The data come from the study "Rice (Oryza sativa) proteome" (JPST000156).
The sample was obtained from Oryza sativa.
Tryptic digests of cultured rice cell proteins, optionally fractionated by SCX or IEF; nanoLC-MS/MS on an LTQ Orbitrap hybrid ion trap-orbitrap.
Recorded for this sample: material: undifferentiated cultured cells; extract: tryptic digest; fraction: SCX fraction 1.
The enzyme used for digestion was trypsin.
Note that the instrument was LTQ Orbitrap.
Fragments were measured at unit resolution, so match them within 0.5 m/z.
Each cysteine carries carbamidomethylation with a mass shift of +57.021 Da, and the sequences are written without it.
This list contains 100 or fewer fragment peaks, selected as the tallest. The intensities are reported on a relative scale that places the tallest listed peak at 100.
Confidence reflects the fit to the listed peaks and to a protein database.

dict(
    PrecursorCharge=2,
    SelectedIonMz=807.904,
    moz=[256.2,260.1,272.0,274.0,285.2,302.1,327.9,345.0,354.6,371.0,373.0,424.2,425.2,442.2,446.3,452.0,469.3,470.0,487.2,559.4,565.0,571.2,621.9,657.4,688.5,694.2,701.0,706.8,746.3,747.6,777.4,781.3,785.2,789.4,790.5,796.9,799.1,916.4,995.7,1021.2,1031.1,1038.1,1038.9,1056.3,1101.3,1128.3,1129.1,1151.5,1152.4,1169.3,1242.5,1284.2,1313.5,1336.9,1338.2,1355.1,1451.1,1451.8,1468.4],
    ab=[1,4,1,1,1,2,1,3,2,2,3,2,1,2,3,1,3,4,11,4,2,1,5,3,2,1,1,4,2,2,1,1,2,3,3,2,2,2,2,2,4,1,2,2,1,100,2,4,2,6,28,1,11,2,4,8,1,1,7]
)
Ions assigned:
y2	260.1
b3	302.1
a4	345.0
b4	373.0
y3	446.3
b5-NH3	470.0
b5	487.2
y4	559.4
y10^2	621.9
y11^2	657.4
y5	688.5
y12^2	706.8
y7	916.4
b10	1056.3
y9	1128.3
b11-H2O	1151.5
b11	1169.3
y10	1242.5
y11	1313.5
b13	1468.4
Rank 1: SDVANPDDLELWLK
Reliability: 0.99
Not ruled out: none in contention
Mods: none | Elemental formula: C72H111N17O25 | Order not shown by the fragments: S1-D2, P6-D7, D8-L9